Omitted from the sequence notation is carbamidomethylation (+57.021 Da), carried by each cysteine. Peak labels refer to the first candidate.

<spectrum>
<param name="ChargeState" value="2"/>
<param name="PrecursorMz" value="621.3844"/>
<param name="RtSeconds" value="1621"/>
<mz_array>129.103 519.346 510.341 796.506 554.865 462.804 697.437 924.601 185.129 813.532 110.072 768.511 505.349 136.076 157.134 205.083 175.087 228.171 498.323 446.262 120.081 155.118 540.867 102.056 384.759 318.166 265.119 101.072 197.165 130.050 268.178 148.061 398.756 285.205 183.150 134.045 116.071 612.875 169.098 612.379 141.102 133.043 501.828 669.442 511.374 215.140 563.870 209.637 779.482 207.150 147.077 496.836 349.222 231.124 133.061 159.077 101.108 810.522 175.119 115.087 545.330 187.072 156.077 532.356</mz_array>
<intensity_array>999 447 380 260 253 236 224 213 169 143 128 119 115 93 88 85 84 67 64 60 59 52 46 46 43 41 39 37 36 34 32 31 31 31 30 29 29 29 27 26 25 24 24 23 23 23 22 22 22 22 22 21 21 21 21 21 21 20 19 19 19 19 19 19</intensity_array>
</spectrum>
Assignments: 134.045 [y(1)]; 205.083 [y(2)]; 318.166 [y(3)]; 446.262 [y(4)]; 545.330 [y(5)]; 285.205 [b(2)]; 511.374 [b(4)]; 697.437 [b(6)]; 349.222 [b(6)^2]; 796.506 [b(7)]; 398.756 [b(7)^2]; 924.601 [b(8)]; 462.804 [b(8)^2]; 519.346 [b(9)^2]; 554.865 [b(10)^2]; 187.072 [y(2)-H2O]; 268.178 [b(2)-NH3]; 779.482 [b(7)-NH3]; 510.341 [b(9)-H2O^2]; 101.108 [a(1)]; 669.442 [a(6)]; 768.511 [a(7)]; 612.379 [parent-H2O^2]; 612.875 [parent-NH3^2]; 157.134 [internal LA-CO]; 185.129 [internal LA]; 228.171 [internal VK]; 102.056 [imm. E]
First choice: KRILGEVKLAD
P(correct): 99%
Could also be: none in contention
Modified residues: none
Bond coverage: 7 of 10
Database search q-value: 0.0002
Observed mass: 1240.754 Da

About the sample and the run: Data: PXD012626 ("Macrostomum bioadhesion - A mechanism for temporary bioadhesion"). Species of origin: Macrostomum lignano. Conditions of this sample: strain: DV1; material: tail tissue; extract: deglycosylated. Enzymatic digestion was performed using Lys-N. Precursors were fragmented using HCD; instrument: Q Exactive.